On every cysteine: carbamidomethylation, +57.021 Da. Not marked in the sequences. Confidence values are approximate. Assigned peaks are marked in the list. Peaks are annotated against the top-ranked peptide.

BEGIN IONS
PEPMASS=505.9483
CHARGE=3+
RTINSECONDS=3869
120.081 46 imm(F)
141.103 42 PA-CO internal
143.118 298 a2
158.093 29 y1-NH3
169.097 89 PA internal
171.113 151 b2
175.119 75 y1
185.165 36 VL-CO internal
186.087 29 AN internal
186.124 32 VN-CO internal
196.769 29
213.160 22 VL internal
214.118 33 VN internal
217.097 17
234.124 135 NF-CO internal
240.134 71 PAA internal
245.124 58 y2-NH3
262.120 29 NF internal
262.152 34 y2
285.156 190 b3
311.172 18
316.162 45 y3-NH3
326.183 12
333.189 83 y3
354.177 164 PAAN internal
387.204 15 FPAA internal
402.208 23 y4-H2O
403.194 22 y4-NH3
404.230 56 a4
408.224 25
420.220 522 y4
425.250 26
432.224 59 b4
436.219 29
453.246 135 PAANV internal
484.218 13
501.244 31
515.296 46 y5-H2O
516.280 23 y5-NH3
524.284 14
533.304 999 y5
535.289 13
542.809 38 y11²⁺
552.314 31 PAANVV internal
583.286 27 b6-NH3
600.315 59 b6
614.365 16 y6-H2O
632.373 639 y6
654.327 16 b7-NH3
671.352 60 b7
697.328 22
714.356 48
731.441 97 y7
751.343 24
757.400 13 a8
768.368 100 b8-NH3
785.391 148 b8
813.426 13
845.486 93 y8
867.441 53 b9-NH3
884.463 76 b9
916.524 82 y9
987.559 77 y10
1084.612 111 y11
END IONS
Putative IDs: {"AVNFPAANVVLSASR": "high"}
Modifications: none; Formula: C67H110N20O20; Error: +1.7 ppm; Intensity explained: 94%; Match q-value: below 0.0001; Source protein: Uncharacterized protein (SMACR_01567, A0A8S9A1I9); Protein positions: 20-34; Stretches of unproven order: A1-V2

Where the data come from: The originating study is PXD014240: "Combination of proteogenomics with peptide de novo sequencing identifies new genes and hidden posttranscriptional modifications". Material from Sordaria macrospora was analysed. Recorded for this sample: strain: R19027 (wild type); genotype: wild type; genome: PRJNA391581; material: mycelium; time: 7 days; medium: BMM liquid medium; method: trypsin digestion, pH 8. Digest: trypsin.